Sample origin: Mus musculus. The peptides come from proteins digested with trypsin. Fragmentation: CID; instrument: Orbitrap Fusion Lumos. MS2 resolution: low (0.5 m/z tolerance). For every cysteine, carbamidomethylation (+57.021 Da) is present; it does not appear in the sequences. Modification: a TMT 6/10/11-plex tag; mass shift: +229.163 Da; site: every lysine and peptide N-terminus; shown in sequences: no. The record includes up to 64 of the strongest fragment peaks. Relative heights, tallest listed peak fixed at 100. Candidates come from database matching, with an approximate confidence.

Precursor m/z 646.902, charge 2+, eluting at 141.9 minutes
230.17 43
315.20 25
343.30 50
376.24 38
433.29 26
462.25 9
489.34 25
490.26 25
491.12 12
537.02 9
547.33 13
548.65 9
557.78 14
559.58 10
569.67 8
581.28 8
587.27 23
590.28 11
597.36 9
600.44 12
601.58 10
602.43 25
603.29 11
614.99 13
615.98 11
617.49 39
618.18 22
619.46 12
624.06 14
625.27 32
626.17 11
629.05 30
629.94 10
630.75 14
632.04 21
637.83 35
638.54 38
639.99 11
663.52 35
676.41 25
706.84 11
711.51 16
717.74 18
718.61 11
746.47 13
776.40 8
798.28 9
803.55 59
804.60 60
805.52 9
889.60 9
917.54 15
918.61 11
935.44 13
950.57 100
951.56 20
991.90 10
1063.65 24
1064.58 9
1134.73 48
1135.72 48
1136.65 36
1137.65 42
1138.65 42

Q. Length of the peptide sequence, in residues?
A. Residue count: 7.

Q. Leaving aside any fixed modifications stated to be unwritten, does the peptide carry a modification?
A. The answer is no.

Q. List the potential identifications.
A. LFGEQLK
ID confidence: 99%

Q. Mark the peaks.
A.
315.20	a_1
343.30	b_1
376.24	y_1
462.25	a_2
489.34	y_2
490.26	b_2
547.33	b_3
600.44	y_3-NH3
617.49	y_3
637.83	p-H2O^2
676.41	b_4
746.47	y_4
803.55	y_5
804.60	b_5
805.52	b_5 13C
889.60	a_6
917.54	b_6
950.57	y_6
951.56	y_6 13C

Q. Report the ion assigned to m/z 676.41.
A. The identity of the m/z 676.41 peak is b_4: the first 4 residues (LFGE), charge 1+.

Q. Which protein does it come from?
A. Stabilin-1 (Stab1, Q8R4Y4), residues 1144 to 1150.

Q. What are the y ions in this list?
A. y1, y2, y3, y4, y5 and y6.